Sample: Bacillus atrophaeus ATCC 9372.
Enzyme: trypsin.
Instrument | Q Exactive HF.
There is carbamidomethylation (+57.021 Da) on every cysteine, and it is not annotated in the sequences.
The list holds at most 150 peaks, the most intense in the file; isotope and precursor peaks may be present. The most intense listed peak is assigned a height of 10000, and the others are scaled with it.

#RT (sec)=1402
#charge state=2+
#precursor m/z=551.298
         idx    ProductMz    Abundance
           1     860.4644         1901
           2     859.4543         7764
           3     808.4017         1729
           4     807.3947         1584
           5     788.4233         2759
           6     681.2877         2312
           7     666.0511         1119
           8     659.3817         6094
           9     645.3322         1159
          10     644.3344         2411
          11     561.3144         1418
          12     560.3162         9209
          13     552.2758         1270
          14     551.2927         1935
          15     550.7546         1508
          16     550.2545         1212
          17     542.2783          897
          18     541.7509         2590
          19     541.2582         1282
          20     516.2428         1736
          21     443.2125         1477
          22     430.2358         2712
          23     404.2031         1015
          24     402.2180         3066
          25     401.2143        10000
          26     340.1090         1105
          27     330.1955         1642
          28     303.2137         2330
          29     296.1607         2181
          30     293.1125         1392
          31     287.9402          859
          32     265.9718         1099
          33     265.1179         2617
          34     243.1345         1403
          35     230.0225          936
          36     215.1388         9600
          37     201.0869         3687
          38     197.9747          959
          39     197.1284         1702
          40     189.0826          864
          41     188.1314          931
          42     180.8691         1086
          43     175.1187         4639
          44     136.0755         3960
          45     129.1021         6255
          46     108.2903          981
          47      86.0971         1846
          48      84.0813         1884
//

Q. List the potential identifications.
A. EIAEVGAEKR
Reliability: almost certain, 99%
Not ruled out: n/a

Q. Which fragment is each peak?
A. 84.0813 -> K-NH3 immonium | 86.0971 -> L/I immonium | 175.1187 -> y1+ | 201.0869 -> int. AE | 215.1388 -> a2+ | 243.1345 -> b2+ | 296.1607 -> b3-H2O+ | 303.2137 -> y2+ | 330.1955 -> y6++ | 430.2358 -> y8++ | 443.2125 -> b4+ | 542.2783 -> b5+ | 560.3162 -> y5+ | 561.3144 -> y5+ iso1 | 659.3817 -> y6+ | 788.4233 -> y7+ | 859.4543 -> y8+ | 860.4644 -> y8+ iso1
Likely also present: EYYKDPER (2+, m/z 550.26): 293.1125 -> b2+ | 401.2143 -> y3+ | 516.2428 -> y4+ | 644.3344 -> y5+ | 807.3947 -> y6+